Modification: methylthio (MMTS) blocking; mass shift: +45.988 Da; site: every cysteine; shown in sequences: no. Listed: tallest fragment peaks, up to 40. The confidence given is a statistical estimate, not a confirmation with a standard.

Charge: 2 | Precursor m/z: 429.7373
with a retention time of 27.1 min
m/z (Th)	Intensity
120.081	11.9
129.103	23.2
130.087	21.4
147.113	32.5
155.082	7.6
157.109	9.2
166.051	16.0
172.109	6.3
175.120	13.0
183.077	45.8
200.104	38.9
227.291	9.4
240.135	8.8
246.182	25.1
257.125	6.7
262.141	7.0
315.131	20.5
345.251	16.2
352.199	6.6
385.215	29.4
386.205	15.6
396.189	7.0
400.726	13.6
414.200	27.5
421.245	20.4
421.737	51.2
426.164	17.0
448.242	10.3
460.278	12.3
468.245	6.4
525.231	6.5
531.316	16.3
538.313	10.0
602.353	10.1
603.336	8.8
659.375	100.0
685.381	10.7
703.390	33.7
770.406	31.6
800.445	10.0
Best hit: AQGAADVVK
Confidence in the match: secure, 99%
Mods: none
Calculated monoisotopic mass: 857.4607 Da
Cleavages seen: 7 of 8
Precursor neutral mass: 857.460 Da
Order taken from the database: A1-Q2
Ion assignments:
y1 +K: 147.113
y2 +V: 246.182
y3 +V: 345.251
y4 +D: 460.278
y5 +A: 531.316
y6 +A: 602.353
y7 +G: 659.375
b2 +AQ: 200.104
b3 +G: 257.125
y1-H2O: 129.103
y1-NH3: 130.087
y8-NH3: 770.406
y8-H2O 2+: 385.215
b2-NH3: 183.077
a2: 172.109
internal-GAAD: 315.131

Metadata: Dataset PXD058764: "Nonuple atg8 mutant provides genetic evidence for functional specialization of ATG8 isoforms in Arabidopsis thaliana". Sample organism: Arabidopsis thaliana. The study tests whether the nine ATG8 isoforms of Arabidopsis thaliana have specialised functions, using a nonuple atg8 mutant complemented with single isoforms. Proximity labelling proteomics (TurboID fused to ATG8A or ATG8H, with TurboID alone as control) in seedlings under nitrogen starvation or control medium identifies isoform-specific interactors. Recorded for this sample: strain: Col-0; material: seedlings, 7-day-old; extract: streptavidin pull-down of biotinylated proteins, on-bead trypsin digest. Digestion: trypsin. The fragmentation method was HCD, and the measurements were made on Orbitrap Exploris 480.